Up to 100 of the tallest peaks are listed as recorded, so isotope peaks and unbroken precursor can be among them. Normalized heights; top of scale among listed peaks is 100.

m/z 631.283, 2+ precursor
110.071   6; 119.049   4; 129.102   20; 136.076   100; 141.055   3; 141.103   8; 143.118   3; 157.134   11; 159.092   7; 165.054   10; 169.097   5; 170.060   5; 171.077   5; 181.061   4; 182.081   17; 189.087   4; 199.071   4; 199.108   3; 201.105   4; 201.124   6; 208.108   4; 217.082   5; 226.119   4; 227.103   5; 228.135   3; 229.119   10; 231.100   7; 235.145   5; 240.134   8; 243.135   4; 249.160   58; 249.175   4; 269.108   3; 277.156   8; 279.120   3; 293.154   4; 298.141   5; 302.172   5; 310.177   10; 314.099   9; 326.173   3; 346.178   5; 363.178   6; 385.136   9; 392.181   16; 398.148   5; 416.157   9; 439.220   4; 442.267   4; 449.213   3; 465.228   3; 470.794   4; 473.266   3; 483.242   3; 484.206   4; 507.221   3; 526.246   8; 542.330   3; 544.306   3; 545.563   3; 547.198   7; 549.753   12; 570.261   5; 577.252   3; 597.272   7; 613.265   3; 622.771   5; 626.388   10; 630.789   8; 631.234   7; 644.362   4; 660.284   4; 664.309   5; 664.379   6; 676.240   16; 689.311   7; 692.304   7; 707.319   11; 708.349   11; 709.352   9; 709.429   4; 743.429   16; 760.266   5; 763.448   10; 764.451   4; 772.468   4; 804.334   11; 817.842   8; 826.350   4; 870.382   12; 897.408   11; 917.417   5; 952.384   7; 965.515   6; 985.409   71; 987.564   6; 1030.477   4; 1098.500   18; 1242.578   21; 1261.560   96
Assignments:
y1 +Y: 182.081
y2 +K: 310.177
y3 +E: 439.220
y4 +M: 570.261
y5 +H: 707.319
y6 +Y: 870.382
y7 +D: 985.409
y8 +L: 1098.500
y8^2+: 549.753
b2 +YL: 277.156
b3 +D: 392.181
b5 +YH: 692.304
b7 +ME: 952.384
y2-NH3: 293.154
y5-H2O: 689.311
y7-H2O^2+: 484.206
a2: 249.160
a5: 664.309
precursor-NH3^2+: 622.771
precursor: 1261.560
int(LD-CO): 201.124
int(LD): 229.119
int(HM): 269.108
int(HME): 398.148
int(DYH): 416.157
int(HMEK): 526.246
int(DYHM): 547.198
imm(H): 110.071
imm(Y): 136.076
Possible peptides:
1. YLDYHMEKY (high)
Mods: none
Molecular formula: C59H80N12O17S
Bond coverage: 8 of 8
From protein: Arsenite methyltransferase (AS3MT, Q9HBK9)
Protein's organism: Homo sapiens
Precursor neutral mass: 1260.551 Da

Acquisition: The sample analysed here came from Homo sapiens. Frozen tumour tissue was homogenised and lysed in CHAPS. MHC I complexes were immunoprecipitated with W6/32, eluted with acid and peptides desalted on C18 stage tips. Runs used a nanoLC Aurora 25 cm C18 column with a 106 min gradient on an Orbitrap Ascend in DDA mode. Sample conditions: material: primary tumor tissue (large intestine); clinical group: mucinous adenocarcinoma; extract: HLA class I peptides (W6/32 immunoprecipitation). Digestion enzyme: none used. Instrument used: Orbitrap Ascend.